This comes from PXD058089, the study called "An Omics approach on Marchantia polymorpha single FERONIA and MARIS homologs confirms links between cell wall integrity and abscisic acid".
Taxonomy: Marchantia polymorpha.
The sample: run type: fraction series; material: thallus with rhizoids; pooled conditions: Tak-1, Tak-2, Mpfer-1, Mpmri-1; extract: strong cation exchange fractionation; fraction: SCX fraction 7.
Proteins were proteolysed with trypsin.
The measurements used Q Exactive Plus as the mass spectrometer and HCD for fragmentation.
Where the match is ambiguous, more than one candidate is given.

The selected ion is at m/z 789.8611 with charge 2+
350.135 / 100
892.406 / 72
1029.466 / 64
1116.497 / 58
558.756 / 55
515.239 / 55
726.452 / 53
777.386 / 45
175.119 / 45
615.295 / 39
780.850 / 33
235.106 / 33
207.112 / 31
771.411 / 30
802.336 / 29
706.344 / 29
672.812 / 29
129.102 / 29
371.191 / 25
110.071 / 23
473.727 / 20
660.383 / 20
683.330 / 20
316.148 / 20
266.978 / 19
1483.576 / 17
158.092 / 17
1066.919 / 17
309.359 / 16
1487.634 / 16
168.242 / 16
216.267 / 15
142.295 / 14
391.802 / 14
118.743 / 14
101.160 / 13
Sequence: SFDLSHDATSANASR
Conf.: high, 99%
Close rivals: none in contention
Molecular formula: C64H99N21O26 | Calculated monoisotopic mass: 1577.7070 Da | Mass error: +0.4 ppm | Bond coverage: 8 of 14 | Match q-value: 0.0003
Assignments: {"b3": 350.135, "y9": 892.406, "y10": 1029.466, "y11": 1116.497, "y11^2": 558.756, "y10^2": 515.239, "y8": 777.386, "y1": 175.119, "y12^2": 615.295, "parent-H2O^2": 780.850, "b2": 235.106, "a2": 207.112, "b7": 802.336, "y7": 706.344, "y13^2": 672.812, "imm. H": 110.071, "int. DLS": 316.148, "y1-NH3": 158.092}